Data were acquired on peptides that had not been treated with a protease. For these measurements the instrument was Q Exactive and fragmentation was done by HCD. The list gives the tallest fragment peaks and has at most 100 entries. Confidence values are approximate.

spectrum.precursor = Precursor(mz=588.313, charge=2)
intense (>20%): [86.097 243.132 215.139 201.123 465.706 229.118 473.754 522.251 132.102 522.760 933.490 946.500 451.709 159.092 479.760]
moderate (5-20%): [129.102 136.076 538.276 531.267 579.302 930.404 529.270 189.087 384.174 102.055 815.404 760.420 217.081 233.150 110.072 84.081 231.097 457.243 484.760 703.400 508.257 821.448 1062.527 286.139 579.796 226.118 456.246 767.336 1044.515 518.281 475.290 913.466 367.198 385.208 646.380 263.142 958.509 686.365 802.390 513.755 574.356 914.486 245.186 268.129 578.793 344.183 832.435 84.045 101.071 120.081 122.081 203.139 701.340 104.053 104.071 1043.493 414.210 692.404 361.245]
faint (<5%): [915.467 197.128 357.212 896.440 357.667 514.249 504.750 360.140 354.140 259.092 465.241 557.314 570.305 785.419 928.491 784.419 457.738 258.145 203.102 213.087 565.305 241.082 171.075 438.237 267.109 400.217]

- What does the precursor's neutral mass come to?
  Take the m/z, subtract 1.00728, multiply what remains by 2, and you get 1174.611 Da.

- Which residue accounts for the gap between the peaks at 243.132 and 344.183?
  Peak-to-peak difference 101.051; matches threonine (T), residue mass 101.048.

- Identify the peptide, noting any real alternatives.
  IETEEVNKTL
Match probability: 0.99
Alternatives: none

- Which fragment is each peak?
  - y1, 132.102
- y2, 233.150
- y3, 361.245
- y4, 475.290
- y5, 574.356
- y6, 703.400
- y7, 832.435
- y8, 933.490
- y9, 1062.527
- b2, 243.132
- b3, 344.183
- b6, 701.340
- b9, 1044.515
- b9^2+, 522.760
- y6-NH3, 686.365
- y7-NH3, 815.404
- y8-H2O, 915.467
- b9-H2O^2+, 513.755
- b9-NH3^2+, 514.249
- a2, 215.139
- precursor-H2O^2+, 579.302
- precursor-NH3^2+, 579.796
- internal ETE, 360.140
- imm. E-H2O, 84.045
- imm. K-NH3, 84.081
- imm. L/I, 86.097
- imm. E, 102.055
Further peaks fit a co-eluting peptide: VEWNKKEEL/2 at m/z 587.81, with b2 229.118, y4 518.281, y5 646.380, y6 760.420, y7 946.500